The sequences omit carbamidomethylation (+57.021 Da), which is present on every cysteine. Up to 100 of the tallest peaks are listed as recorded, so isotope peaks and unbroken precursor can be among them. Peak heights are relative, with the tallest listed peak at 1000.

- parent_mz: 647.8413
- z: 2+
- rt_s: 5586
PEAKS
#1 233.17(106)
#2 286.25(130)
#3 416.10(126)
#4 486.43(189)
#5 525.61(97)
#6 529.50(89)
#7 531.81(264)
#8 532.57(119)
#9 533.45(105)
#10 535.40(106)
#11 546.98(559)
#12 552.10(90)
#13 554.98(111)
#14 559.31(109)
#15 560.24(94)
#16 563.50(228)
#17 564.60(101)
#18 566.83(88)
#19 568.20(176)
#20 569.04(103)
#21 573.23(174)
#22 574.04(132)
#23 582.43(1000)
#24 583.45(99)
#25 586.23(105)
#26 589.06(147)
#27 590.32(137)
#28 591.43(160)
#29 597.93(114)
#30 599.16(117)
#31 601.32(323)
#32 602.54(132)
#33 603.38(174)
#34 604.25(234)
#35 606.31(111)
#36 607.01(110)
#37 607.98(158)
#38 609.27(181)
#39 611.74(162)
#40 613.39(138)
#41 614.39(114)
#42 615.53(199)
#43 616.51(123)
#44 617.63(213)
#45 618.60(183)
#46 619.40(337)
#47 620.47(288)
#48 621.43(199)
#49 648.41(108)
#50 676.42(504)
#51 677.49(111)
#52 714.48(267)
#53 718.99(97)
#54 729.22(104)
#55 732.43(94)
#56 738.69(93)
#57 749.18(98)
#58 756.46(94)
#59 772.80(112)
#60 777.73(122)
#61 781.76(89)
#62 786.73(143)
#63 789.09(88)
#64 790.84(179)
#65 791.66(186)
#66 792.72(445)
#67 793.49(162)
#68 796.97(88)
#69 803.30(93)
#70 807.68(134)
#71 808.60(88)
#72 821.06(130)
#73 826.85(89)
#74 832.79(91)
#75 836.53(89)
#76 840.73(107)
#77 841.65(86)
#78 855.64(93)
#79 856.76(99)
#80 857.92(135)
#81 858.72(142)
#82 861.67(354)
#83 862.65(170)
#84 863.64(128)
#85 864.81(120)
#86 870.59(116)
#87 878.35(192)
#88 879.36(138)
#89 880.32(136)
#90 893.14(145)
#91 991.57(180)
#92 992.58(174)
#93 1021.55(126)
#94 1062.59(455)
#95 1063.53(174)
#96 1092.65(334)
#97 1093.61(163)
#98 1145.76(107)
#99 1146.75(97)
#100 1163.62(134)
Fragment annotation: 233.17 [y2 +TL] | 619.40 [y6] | 732.43 [y7 +L] | 676.42 [b6] | 991.57 [b9 +DSL] | 1062.59 [b10 +A] | 1163.62 [b11 +T] | 286.25 [y3-H2O] | 714.48 [y7-H2O] | 1021.55 [y9-H2O] | 677.49 [b6 iso1] | 1063.53 [b10 iso1]
Match: LAACFLDSLATL (0.80); or LAACFLDSIATL (0.15)
I/L variants: identical fragment masses.
Observed mass: 1293.668 Da

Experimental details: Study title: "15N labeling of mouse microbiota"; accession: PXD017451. The peptides result from digestion with trypsin. Mass spectrometer: LTQ Orbitrap Elite. Fragmentation method: CID. Low-resolution MS/MS; allow 0.5 m/z on fragment masses.